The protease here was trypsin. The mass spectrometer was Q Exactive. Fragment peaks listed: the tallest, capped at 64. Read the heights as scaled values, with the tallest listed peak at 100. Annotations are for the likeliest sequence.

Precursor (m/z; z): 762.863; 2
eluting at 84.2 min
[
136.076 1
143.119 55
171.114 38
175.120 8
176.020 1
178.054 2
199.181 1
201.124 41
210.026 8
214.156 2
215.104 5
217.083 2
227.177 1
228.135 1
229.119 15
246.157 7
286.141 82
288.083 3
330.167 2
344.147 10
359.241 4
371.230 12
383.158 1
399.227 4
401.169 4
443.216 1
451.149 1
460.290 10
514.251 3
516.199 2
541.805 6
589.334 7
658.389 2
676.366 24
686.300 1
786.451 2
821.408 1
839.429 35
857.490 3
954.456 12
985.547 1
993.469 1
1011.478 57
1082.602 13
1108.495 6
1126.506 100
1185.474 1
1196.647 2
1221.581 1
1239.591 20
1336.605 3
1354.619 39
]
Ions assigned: {"175.120": "y1", "246.157": "y2", "359.241": "y3", "460.290": "y4", "589.334": "y5", "676.366": "y6", "839.429": "y7", "954.456": "y8", "1011.478": "y9", "1126.506": "y10", "1239.591": "y11", "1354.619": "y12", "171.114": "b2", "286.141": "b3", "399.227": "b4", "514.251": "b5", "686.300": "b7", "993.469": "y9-H2O", "1108.495": "y10-H2O", "1221.581": "y11-H2O", "1336.605": "y12-H2O", "143.119": "a2", "371.230": "a4", "201.124": "int. DI-CO", "215.104": "int. VD", "229.119": "int. DI", "288.083": "int. DGD", "344.147": "int. DID", "401.169": "int. DIDG", "443.216": "int. VDID", "451.149": "int. DGDY", "136.076": "Y immonium"}
Rank 1: AVDIDGDYSETLAR
Estimated confidence: very strong, 99%
Other contenders: n/a
Mods: none; Formula: C64H101N17O26; Calculated mass: 1523.7104 Da; Explained intensity: 92%
Likely co-fragmented peptide: TDINPQAQLQELR, charge 2, m/z 763.40; its peaks: b2 217.083, b3 330.167, y5 658.389, y6 786.451, y7 857.490, y8 985.547, y9 1082.602, y10 1196.647